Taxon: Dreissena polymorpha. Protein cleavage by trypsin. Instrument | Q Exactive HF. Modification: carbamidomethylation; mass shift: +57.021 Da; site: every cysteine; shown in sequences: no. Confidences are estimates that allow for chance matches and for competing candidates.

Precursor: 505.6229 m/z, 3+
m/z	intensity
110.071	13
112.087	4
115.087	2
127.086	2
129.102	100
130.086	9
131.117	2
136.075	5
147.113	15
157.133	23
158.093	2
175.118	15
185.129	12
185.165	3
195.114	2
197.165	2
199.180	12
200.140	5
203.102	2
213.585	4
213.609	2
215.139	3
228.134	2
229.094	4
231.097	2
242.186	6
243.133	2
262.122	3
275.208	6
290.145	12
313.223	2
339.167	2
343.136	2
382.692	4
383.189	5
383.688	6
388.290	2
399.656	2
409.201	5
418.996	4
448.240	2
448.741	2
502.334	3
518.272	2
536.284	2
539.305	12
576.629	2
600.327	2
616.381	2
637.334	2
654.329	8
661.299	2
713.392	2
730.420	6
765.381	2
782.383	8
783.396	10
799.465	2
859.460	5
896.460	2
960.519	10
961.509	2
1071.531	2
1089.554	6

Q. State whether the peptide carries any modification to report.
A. Negative.

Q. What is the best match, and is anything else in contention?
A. LKALETENNNLKK (prob. 0.99)

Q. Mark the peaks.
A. 129.102 y1-18 | 147.113 y1 | 960.519 y8 | 130.086 y1-17 | 730.420 y6 | 1089.554 y9 | 275.208 y2 | 242.186 b2 | 859.460 y7 | 502.334 y4 | 388.290 y3 | 616.381 y5 | 713.392 y6-17 | 637.334 y11(2+) | 313.223 b3 | 1071.531 y9-18

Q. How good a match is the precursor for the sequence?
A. The m/z should be 505.6227 in theory, so the error is +0.3 ppm.

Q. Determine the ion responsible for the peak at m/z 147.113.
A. It is y1 at m/z 147.113: the last residue (K), charge 1+.